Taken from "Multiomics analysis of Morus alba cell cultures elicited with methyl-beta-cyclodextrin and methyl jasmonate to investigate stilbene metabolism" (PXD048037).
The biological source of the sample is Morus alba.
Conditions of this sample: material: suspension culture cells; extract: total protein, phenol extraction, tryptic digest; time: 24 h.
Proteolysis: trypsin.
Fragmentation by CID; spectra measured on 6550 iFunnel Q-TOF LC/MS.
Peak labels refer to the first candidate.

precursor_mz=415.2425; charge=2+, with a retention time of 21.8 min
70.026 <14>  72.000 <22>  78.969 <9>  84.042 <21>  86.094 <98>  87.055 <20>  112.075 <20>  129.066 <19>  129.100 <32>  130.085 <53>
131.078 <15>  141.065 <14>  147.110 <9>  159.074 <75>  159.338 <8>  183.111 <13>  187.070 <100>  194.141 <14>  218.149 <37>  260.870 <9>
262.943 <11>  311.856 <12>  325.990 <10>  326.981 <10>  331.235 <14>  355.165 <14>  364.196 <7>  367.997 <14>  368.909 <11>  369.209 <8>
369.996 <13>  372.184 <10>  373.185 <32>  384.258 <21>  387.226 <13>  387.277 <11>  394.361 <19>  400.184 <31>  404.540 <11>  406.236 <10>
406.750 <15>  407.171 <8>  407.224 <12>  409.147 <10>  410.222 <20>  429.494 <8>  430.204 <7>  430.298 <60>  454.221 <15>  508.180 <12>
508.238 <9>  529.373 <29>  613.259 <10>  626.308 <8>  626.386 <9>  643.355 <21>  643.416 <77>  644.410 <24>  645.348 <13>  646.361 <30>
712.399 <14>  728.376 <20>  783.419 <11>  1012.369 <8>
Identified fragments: {"147.11": "y1 +K", "218.15": "y2 +A", "331.24": "y3 +L", "430.30": "y4 +V", "529.37": "y5 +V", "643.42": "y6 +N", "187.07": "b2 +GE", "400.18": "b4 +NV", "130.09": "y1-NH3", "626.39": "y6-NH3", "159.07": "a2", "372.18": "a4", "406.24": "precursor-H2O^2+", "86.09": "L/I immonium", "87.06": "N immonium"}
Proposed peptide: GENVVLAK
Assignment confidence: high
Modified residues: none | Molecular formula: C36H64N10O12 | Explained intensity: 47% | Source protein: Protein disulfide-isomerase (L484_007658, W9RV77) | Residues: 144-151 | Precursor neutral mass: 828.470 Da | Residues the ladder does not order: G1-E2